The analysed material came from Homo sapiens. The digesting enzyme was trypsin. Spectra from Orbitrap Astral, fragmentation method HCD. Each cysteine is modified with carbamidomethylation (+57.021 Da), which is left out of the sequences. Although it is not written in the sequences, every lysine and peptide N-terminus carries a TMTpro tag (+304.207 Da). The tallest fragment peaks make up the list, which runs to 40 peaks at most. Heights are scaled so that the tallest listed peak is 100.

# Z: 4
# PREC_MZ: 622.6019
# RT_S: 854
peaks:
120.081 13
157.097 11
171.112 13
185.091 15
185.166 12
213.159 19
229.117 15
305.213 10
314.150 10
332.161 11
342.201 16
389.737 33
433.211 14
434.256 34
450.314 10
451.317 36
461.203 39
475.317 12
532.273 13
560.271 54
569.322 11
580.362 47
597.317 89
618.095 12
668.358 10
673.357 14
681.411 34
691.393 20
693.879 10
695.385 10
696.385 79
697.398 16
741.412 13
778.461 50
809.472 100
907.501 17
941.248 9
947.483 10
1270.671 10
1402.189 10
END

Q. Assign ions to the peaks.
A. immonium F at 120.08; PS-CO internal at 157.10; PS internal at 185.09; VL-CO internal at 185.17; VL internal at 213.16; EV internal at 229.12; cleaved tag at 305.21; PSF-H2O internal at 314.15; PSF internal at 332.16; EVI internal at 342.20; y(4)++ at 389.74; b(1) at 434.26; y(1) at 451.32; PSFE internal at 461.20; PSFEV internal at 560.27; a(2) at 569.32; y(2) at 580.36; b(2) at 597.32; precursor-H2O++++ at 618.10; PSFEVI internal at 673.36; y(3) at 681.41; b(3) at 696.39; y(4) at 778.46; b(4) at 809.47; y(5) at 907.50

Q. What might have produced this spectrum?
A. EYVLPSFEVIVEPTEK - confident, 99%

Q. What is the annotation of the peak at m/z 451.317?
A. Ion y(1) is the peak at m/z 451.317: the last residue (K), charge 1+.

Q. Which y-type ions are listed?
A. y1, y2, y3, y4 and y5.

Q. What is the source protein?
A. Complement C3 (C3, P01024), residues 226 to 241.